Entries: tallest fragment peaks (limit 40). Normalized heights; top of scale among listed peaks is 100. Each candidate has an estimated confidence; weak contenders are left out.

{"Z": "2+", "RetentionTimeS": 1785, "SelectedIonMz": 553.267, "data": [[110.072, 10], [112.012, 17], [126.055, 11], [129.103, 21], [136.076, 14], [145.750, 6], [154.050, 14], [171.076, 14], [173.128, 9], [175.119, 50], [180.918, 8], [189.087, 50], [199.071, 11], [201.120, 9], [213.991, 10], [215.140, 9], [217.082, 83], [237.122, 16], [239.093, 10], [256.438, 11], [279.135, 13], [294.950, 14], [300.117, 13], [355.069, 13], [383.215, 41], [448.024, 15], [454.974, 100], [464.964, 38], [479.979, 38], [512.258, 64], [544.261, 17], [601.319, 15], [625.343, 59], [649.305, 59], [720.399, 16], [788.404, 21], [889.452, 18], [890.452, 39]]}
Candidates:
  SETYLEAHR (99%)
Intensity explained: 46%
Bond coverage: 6 of 8
Taxon: Homo sapiens
Explained peaks:
Imm-H	110.072
Imm-Y	136.076
y1	175.119
a2	189.087
b2-H2O	199.071
b2	217.082
b3-H2O	300.117
y3	383.215
y4	512.258
parent-H2O^2	544.261
y5	625.343
y6	788.404
y7	889.452

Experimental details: The analysed material came from Homo sapiens. The method of fragmentation was HCD.